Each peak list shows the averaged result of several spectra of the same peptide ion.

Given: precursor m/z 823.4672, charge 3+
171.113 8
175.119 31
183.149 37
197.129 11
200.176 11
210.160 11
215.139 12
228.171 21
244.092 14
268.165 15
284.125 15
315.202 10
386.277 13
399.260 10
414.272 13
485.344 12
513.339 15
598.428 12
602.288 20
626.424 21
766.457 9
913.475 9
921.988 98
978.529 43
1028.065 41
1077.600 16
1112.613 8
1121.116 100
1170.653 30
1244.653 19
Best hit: KVSVVIPVYNEQESLPELIRR
Posterior probability: 0.90
Not ruled out: none
Mods: none | Formula: C111H186N30O33 | Matched intensity: 80% | Protein: Undecaprenyl-phosphate 4-deoxy-4-formamido-L-arabinose transferase (arnC, P77757) | Protein positions: 9-29 | Taxon: Escherichia coli | Stretches of unproven order: P7-R20
Peak labels: 175.119 -> y1+; 921.988 -> y15++; 978.529 -> y16++; 1028.065 -> y17++; 1077.600 -> y18++; 1121.116 -> y19++; 1170.653 -> y20++; 228.171 -> b2+; 315.202 -> b3+; 414.272 -> b4+; 513.339 -> b5+; 626.424 -> b6+; 766.457 -> y6-NH3+; 913.475 -> y15-NH3++; 210.160 -> b2-H2O+; 200.176 -> a2+; 386.277 -> a4+; 485.344 -> a5+; 598.428 -> a6+; 197.129 -> int(PV); 244.092 -> int(NE); 399.260 -> int(SVVI)

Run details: Sample source (organism): Escherichia coli. Fragmentation technique: HCD.